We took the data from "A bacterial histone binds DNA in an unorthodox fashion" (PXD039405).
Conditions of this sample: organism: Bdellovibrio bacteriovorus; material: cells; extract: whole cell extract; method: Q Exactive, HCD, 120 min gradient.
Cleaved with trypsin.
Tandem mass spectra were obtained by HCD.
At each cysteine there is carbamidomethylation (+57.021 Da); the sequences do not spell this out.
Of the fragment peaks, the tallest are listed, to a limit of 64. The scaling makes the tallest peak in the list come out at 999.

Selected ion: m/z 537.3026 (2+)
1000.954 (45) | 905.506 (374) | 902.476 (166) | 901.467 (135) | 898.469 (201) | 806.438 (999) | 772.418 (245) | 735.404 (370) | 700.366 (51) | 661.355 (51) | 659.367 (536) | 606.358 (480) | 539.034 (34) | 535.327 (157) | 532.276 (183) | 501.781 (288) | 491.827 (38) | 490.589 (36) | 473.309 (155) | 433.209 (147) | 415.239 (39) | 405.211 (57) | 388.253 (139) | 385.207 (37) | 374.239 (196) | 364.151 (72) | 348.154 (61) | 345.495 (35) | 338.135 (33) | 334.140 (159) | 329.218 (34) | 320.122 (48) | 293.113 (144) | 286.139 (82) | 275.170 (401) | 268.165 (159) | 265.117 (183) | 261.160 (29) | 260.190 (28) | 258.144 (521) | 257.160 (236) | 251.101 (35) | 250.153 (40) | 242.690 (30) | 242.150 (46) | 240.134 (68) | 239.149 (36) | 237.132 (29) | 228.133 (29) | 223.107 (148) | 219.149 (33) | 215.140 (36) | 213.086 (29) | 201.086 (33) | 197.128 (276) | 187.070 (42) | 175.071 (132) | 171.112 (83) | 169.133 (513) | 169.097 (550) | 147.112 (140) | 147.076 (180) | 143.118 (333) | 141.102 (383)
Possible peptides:
1. APVFGEVVQK, 99%
PTMs: none | Precursor error: -1.0 ppm | Share of listed intensity explained: 60% | Bond coverage: 8 of 9 | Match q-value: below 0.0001 | Measured neutral mass: 1072.591 Da | Order not shown by the fragments: G5-E6
Peak labels:
806.44 → y7
169.10 → b2
659.37 → y6
258.14 → y2-NH3
169.13 → int. PV-CO
275.17 → y2
141.10 → a2
905.51 → y8
501.78 → y9^2+
197.13 → int. PV
257.16 → y2-H2O
374.24 → y3
334.14 → int. FGE
268.17 → b3
473.31 → y4
433.21 → int. VFGE
147.11 → y1
286.14 → int. GEV
700.37 → b7
187.07 → int. GE
250.15 → b3-H2O
385.21 → int. GEVV
228.13 → int. VQ